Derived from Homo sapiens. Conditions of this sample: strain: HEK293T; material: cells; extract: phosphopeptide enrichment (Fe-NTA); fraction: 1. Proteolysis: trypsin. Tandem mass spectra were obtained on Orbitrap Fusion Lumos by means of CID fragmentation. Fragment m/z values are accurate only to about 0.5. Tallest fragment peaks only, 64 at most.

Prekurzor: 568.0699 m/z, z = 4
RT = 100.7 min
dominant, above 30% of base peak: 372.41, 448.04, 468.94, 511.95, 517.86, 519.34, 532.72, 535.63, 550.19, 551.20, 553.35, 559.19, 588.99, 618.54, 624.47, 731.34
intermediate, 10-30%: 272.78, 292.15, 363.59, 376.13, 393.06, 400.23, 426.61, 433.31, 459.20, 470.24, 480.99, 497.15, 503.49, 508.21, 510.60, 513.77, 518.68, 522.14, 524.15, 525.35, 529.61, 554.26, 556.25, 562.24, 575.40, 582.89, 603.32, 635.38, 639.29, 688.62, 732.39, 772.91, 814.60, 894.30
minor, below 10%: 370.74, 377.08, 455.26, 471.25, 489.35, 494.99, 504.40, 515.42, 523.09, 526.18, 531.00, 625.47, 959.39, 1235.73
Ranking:
- [+229.1629]-ISSTLYQAAAPVLT[+79.9663]PAK[+229.1629], probability 99%
Molecular formula: C95[13C]8H172N21[15N]2O31P
Error: -1.4 ppm
Explained intensity: 36%
Protein match: Dolichyl-diphosphooligosaccharide--protein glycosyltransferase subunit KCP2 (KRTCAP2, Q8N6L1)
Observed mass: 2268.250 Da
Order not shown by the fragments: I1-L5, P11-L13, P15-A16
Assigned peaks:
ion	m/z
y(3)^2	272.78
y(1)	376.13
y(7)-98^2 or y(6)^2	468.94
a(3)	489.35
b(7)^2	511.95
y(7)^2	517.86
y(8)^2	553.35
y(10)-98^2	575.40
b(9)^2	582.89
y(9)^2	588.99
b(10)^2	618.54
y(10)^2	624.47
y(11)-98^2	639.29
y(11)^2	688.62
b(5)	731.34
b(5) 13C	732.39
b(13)^2	772.91
b(14)-98^2	814.60
b(6)	894.30
b(10)	1235.73